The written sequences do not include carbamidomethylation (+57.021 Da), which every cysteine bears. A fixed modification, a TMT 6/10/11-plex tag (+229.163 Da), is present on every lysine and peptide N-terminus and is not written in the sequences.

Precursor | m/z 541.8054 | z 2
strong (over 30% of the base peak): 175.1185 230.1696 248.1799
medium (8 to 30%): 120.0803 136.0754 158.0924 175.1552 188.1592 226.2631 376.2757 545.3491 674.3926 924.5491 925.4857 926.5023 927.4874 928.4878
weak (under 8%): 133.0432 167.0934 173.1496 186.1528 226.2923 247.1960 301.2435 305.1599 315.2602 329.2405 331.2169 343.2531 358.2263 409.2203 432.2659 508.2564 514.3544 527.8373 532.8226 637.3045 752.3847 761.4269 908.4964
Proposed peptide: TTLESFR
Certainty: moderate, 80%
Other contenders: TTIESFR, very low, 15%
These differ only by I and L, which have the same mass.
Observed mass: 1081.596 Da
Peak assignments (top candidate): 120.08 (Imm-F) | 158.09 (y1-NH3) | 175.12 (y1) | 230.17 (intact tag) | 305.16 (y2-NH3) | 331.22 (b1) | 409.22 (y3) | 432.27 (b2) | 545.35 (b3) | 674.39 (b4) | 752.38 (y6) | 761.43 (b5) | 908.50 (b6)

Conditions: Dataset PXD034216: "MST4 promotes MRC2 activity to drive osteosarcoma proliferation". Sample origin: Homo sapiens. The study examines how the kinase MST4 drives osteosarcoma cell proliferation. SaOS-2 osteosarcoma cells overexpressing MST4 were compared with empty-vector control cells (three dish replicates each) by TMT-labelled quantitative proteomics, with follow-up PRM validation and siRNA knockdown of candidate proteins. Cleavage enzyme: trypsin. The fragmentation method was HCD, and the measurements were made on Orbitrap Fusion.